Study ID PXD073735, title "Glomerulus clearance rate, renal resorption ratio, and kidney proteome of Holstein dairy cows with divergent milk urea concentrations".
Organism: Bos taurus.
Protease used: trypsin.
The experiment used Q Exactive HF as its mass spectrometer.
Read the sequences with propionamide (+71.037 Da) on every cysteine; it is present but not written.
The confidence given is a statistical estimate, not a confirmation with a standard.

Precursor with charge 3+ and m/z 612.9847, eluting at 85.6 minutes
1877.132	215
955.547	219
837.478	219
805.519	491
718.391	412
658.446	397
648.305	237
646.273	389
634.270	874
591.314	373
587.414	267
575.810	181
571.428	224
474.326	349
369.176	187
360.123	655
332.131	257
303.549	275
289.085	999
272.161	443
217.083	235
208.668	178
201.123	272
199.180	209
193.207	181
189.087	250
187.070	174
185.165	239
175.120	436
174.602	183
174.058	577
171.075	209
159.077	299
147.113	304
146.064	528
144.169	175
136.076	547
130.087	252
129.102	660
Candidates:
#1 [Acetyl]-MDALSEANGTFALTLLK (99%)
PTMs: acetylation on the N-terminus; Elemental formula: C81H133N19O27S; Precursor error: -0.9 ppm; Matched intensity: 46%; Bond coverage: 8 of 16; Stretches of unproven order: L4-T10, T14-L16
Ions assigned:
289.085  b2
129.102  y1-H2O
360.123  b3
174.058  b1
146.064  a1
805.519  y7
272.161  internal-ALS
658.446  y6
474.326  y4
147.113  y1
587.414  y5
332.131  a3
130.087  y1-NH3